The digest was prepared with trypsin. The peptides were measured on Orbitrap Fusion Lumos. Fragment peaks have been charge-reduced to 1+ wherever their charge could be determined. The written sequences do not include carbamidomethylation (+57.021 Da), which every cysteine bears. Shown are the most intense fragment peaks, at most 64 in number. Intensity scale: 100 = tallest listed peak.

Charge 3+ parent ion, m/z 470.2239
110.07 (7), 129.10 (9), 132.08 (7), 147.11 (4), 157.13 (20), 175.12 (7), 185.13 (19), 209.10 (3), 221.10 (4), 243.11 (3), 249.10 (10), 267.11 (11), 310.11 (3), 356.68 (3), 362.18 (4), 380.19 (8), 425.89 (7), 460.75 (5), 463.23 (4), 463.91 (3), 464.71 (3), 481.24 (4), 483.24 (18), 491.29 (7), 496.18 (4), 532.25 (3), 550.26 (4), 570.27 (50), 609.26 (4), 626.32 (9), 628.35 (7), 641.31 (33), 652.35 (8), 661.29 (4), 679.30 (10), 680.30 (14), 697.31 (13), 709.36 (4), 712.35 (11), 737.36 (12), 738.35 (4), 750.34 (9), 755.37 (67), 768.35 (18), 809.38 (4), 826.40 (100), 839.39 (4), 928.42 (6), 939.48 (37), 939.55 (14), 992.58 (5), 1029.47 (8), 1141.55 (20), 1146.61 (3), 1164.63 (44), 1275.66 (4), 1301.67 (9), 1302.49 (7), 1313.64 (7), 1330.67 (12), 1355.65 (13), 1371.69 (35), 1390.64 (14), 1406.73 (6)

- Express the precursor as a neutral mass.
  1407.650 Da = 3 × (m/z − 1.00728).

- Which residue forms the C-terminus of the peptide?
  Arginine, R.

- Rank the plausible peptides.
  - EHLTSEAASGNHR [99%]

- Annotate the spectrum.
  y1 (175.12), y4 (483.24), y5 (570.27), y6 (641.31), y7 (712.35), y7++ (356.68), y9 (928.42), y9++ (464.71), y10 (1029.47), b2 (267.11), b3 (380.19), b4 (481.24), b6 (697.31), b7 (768.35), b8 (839.39), b2-H2O (249.10), b3-H2O (362.18), b4-H2O (463.23), b5-H2O (550.26), b6-H2O (679.30), b7-H2O (750.34), b12-NH3++ (609.26), imm(H) (110.07)

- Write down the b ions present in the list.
  b2, b3, b4, b6, b7 and b8.